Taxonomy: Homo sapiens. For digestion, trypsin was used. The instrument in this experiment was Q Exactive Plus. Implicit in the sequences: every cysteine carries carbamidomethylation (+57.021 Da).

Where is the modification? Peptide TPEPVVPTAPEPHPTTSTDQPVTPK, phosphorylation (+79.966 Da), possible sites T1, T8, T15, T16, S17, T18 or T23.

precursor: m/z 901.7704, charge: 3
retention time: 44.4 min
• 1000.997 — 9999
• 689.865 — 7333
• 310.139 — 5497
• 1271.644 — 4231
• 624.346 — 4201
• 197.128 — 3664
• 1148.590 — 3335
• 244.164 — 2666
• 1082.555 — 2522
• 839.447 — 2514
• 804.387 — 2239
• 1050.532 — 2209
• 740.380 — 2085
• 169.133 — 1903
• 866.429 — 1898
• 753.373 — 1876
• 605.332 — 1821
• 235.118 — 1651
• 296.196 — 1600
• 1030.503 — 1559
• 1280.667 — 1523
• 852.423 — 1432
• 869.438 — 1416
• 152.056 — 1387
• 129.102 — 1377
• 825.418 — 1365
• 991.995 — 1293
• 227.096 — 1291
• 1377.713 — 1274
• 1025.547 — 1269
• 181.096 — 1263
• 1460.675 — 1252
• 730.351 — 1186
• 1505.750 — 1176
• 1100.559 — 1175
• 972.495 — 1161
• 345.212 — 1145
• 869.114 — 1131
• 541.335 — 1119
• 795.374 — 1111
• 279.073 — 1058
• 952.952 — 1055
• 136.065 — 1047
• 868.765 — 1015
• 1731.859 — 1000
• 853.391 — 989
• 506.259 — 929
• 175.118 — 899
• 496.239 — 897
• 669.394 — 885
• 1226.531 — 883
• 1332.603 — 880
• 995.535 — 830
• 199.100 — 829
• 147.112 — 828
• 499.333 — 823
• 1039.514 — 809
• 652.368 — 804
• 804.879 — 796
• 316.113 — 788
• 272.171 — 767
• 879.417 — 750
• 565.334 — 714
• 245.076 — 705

With the modification at T1, the peptide reads T(+79.97)PEPVVPTAPEPHPTTSTDQPVTPK. ion(s): y19++ at 1000.997, y20++ at 1050.532 and y22++ at 1148.590 | fits: T1 | does not fit: T8. Fits T1, not T15: y19++ at 1000.997, y22++ at 1148.590 and y12 at 1271.644. Fits T1, not T16: y19++ at 1000.997, y22++ at 1148.590 and y12 at 1271.644.

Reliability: secure
Ion assignments: 147.112: y1 | 244.164: y2 | 345.212: y3 | 541.335: y5 | 669.394: y6 | 972.495: y9 | 1271.644: y12 | 1505.750: y14 | 753.373: y14++ | 1731.859: y16 | 866.429: y16++ | 1000.997: y19++ | 1050.532: y20++ | 1148.590: y22++ | 279.073: b2 | 129.102: y1-H2O | 652.368: y6-NH3 | 991.995: y19-H2O++ | 181.096: b2-H3PO4 | 310.139: b3-H3PO4 | 506.259: b5-H3PO4 | 605.332: b6-H3PO4 | 1100.559: b11-H3PO4 | 869.114: prec-H3PO4+++ | 169.133: internal PV-CO | 197.128: internal PV | 235.118: internal PH | 296.196: internal PVV | 496.239: internal PTAPE | 565.334: internal PVVPTA